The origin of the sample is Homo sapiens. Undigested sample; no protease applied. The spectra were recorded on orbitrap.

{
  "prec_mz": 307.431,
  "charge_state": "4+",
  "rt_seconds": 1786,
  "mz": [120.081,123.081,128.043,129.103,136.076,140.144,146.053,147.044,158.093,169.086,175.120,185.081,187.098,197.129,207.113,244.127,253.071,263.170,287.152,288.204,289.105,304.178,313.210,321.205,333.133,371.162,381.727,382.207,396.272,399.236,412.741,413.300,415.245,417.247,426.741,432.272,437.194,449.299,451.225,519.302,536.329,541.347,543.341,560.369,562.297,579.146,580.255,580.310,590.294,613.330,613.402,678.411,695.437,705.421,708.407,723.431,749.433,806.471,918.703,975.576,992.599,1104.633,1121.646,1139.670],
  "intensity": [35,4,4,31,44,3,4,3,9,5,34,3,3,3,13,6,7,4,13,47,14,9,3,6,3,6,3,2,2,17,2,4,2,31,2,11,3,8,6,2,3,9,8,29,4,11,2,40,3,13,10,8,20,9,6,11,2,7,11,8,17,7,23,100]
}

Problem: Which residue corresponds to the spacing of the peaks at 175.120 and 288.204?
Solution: The interval measures 113.084 and matches leucine or isoleucine (L/I), residue mass 113.084.

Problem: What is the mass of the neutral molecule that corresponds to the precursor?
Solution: First m/z − 1.00728, then × 4: 1225.695 Da.

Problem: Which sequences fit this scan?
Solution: SFRKKYELR
Confidence: near certain

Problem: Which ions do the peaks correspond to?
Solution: immonium F at 120.081 | immonium Y at 136.076 | y1-NH3 at 158.093 | y1 at 175.120 | a2 at 207.113 | y2 at 288.204 | FR internal at 304.178 | y3-H2O at 399.236 | RKK internal at 413.300 | y3 at 417.247 | FRK internal at 432.272 | b4 at 519.302 | FRKK internal at 560.369 | y4-H2O at 562.297 | y4 at 580.310 | y5 at 708.407 | y7-NH3 at 975.576 | y7 at 992.599 | y8 at 1139.670

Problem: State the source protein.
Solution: Phosphatidylethanolamine-binding protein 1 (PEBP1, P30086), residues 153 to 161.

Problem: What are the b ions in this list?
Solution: b4.

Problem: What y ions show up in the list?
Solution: y1, y2, y3, y4, y5, y7 and y8.